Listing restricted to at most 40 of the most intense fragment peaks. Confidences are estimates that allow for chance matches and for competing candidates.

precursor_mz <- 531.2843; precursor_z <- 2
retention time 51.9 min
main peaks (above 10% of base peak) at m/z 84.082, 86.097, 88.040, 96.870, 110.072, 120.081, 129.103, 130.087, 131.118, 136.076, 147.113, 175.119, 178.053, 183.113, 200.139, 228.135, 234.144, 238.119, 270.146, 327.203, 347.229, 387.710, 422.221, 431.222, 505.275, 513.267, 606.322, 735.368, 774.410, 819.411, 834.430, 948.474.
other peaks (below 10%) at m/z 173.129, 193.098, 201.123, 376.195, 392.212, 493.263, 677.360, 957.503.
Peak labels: 84.082 is immonium K-17 | 86.097 is immonium L/I | 129.103 is y1-18 | 130.087 is y1-17 | 147.113 is y1 | 200.139 is a2 | 228.135 is b2 | 327.203 is b3 | 392.212 is y4 | 493.263 is y5 | 735.368 is y7 | 834.430 is y8
Assignment: NLVNQTGSTK [0.99]
Modifications: none
Mass error: +2.6 ppm
Intensity explained: 49%
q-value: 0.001
Source protein: Condensin complex subunit 3 (YCG1, Q06680)
Taxon: Saccharomyces cerevisiae

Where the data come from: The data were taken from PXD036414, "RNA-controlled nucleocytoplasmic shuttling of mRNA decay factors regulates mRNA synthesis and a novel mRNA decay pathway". The sample derives from Saccharomyces cerevisiae. The peptides result from digestion with trypsin. Mass spectrometer: Q Exactive. Fragmentation method: HCD.